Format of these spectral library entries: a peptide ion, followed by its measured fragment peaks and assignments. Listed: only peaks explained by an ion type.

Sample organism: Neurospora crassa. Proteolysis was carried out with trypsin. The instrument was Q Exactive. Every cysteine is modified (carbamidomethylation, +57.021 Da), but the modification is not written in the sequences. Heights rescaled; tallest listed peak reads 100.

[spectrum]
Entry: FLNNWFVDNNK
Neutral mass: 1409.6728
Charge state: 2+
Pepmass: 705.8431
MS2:
120.081|100 "immonium F"
129.103|21 "y1-H2O"
130.087|4 "y1-NH3"
147.113|7 "y1"
159.092|11 "immonium W"
228.135|4 "internal-LN"
229.094|15 "internal-NN"
230.077|3 "internal-DN"
233.165|55 "a2"
244.130|7 "y2-NH3"
261.159|25 "b2"
301.130|4 "internal-NW"
306.160|3 "internal-WF-CO"
334.156|3 "internal-WF"
358.174|7 "b3-NH3"
375.200|19 "b3"
415.174|13 "internal-NNW"
448.199|5 "internal-NWF"
473.199|5 "y4-NH3"
490.227|24 "y4"
589.295|18 "y5"
719.339|4 "y6-NH3"
736.365|20 "y6"
922.444|7 "y7"
Confidence: 99%